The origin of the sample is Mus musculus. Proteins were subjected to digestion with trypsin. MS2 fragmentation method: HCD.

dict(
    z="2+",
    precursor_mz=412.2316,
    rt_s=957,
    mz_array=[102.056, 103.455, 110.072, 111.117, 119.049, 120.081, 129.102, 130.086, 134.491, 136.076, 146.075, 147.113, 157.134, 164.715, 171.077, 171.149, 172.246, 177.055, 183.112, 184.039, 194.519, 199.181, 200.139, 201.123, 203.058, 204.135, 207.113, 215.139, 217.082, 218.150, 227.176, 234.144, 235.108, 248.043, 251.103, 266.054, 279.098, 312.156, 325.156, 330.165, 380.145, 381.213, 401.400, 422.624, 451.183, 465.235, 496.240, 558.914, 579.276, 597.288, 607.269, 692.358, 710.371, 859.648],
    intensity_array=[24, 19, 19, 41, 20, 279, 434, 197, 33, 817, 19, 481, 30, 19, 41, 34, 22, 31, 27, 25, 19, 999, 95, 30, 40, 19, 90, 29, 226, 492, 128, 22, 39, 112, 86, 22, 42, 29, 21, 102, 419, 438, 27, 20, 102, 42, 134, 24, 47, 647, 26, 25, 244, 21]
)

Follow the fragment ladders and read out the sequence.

The 2+ precursor at m/z 412.2316 corresponds to a neutral mass of 822.449 Da.

From a start of water plus a proton (19.018), the y ions read from the C-terminal end:
y1 147.113: +128.095 = K
y2 218.150: +71.037 = A
y3 381.213: +163.063 = Y
y4 496.240: +115.027 = D
y5 597.288: +101.048 = T
y6 710.371: +113.083 = L/I
Last y -> MH+ (whole peptide): 113.08 = L/I

IITDYAK is the matched peptide, and its calculated mass is 822.449 Da. Caveat: nothing in these steps tells L from I.

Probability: 0.99
Interpreted peaks:
129.102: y1-H2O
130.086: y1-NH3
136.076: immonium Y
147.113: y1
199.181: a2
200.139: y2-H2O
201.123: y2-NH3
207.113: internal-YA-CO
215.139: internal-IT
217.082: internal-TD
218.150: y2
227.176: b2
235.108: internal-YA
251.103: internal-DY-CO
279.098: internal-DY
312.156: internal-ITD-H2O
330.165: internal-ITD
380.145: internal-TDY
381.213: y3
451.183: internal-TDYA
496.240: y4
579.276: y5-H2O
597.288: y5
692.358: y6-H2O
710.371: y6